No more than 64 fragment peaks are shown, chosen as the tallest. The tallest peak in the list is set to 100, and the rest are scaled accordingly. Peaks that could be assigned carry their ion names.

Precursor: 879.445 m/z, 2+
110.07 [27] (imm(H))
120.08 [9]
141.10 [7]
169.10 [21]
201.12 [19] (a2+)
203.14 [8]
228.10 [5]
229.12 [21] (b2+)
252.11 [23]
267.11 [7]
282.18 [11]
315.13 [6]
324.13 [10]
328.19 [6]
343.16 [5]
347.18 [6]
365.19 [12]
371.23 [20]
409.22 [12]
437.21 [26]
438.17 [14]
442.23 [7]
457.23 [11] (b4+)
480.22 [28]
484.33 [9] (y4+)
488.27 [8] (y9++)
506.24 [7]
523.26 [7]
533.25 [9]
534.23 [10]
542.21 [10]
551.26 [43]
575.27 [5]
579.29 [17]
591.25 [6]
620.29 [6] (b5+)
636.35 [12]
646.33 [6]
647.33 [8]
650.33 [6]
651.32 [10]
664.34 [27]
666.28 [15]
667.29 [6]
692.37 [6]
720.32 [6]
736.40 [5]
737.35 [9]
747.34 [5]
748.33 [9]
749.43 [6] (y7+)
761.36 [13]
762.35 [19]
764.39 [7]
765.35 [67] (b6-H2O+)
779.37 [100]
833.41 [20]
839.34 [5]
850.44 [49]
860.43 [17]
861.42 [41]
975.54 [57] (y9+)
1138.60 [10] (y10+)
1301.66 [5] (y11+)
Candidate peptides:
1) DLLDYYPEGAHPIVR, fairly confident, 90%
Modifications: none
Chemical formula: C81H120N20O24
Calculated mass: 1756.8784 Da
Intensity explained: 25%
Cleavages seen: 6 of 14
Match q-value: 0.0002

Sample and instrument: For digestion, trypsin was used. For these measurements the instrument was Q Exactive HF and fragmentation was done by HCD.